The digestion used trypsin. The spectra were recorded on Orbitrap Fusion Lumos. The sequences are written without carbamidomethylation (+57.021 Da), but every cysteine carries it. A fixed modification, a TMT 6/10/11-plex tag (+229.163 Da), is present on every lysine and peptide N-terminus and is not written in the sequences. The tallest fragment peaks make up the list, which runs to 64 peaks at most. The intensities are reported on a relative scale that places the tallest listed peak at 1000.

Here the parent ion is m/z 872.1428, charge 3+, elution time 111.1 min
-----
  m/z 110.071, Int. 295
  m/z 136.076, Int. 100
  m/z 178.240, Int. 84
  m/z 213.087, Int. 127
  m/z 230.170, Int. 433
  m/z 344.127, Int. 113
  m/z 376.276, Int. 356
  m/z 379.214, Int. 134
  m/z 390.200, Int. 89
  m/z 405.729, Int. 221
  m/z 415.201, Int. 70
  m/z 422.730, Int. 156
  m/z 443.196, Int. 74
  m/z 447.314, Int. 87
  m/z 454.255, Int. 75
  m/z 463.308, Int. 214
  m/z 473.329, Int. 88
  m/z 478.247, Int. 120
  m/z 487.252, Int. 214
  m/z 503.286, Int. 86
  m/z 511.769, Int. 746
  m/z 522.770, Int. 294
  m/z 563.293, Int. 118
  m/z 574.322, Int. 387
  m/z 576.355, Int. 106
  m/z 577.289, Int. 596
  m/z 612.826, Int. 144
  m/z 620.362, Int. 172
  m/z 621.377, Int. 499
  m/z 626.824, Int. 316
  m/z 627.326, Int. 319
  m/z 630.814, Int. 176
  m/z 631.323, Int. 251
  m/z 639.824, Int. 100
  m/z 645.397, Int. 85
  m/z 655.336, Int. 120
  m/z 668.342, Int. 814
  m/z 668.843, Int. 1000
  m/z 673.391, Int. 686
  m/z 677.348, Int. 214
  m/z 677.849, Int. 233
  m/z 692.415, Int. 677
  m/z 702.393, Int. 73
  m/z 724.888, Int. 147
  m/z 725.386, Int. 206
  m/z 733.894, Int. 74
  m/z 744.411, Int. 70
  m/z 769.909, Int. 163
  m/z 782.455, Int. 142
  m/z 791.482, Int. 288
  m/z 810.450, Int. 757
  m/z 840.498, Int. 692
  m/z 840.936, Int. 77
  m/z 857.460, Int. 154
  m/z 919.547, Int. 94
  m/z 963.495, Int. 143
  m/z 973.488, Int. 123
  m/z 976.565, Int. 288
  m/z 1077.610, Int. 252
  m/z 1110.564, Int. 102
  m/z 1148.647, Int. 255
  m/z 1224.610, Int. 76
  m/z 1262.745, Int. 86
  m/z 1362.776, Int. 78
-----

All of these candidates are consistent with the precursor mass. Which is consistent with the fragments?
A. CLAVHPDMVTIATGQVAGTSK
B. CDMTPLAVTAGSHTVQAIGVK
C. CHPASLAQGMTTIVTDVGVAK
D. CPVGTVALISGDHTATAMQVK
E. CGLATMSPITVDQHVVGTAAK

Selected: A, CLAVHPDMVTIATGQVAGTSK. The b and y ions that match come to 22 for A, 2 for B, 3 for C, 3 for D and 3 for E.

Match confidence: firm, 99%
Peak labels:
mz,ion
668.843,b10-H2O²⁺+i
668.342,b10-H2O²⁺
810.450,b5
511.769,b7²⁺
673.391,b4
692.415,y5
577.289,b8²⁺
621.377,y4
230.170,whole tag
574.322,b3
376.276,y1
627.326,b9²⁺+i
626.824,b9²⁺
110.071,imm. H
791.482,y6
976.565,y8
1148.647,y10
1077.610,y9
677.849,b10²⁺+i
405.729,b5²⁺
463.308,y2
677.348,b10²⁺
725.386,b11-H2O²⁺+i
724.888,b11-H2O²⁺
782.455,a5
213.087,internal PD
344.127,internal PDM
919.547,y7
390.200,b1
503.286,b2
645.397,a4
1362.776,y12
454.255,b6²⁺
443.196,internal PDMV
733.894,b11²⁺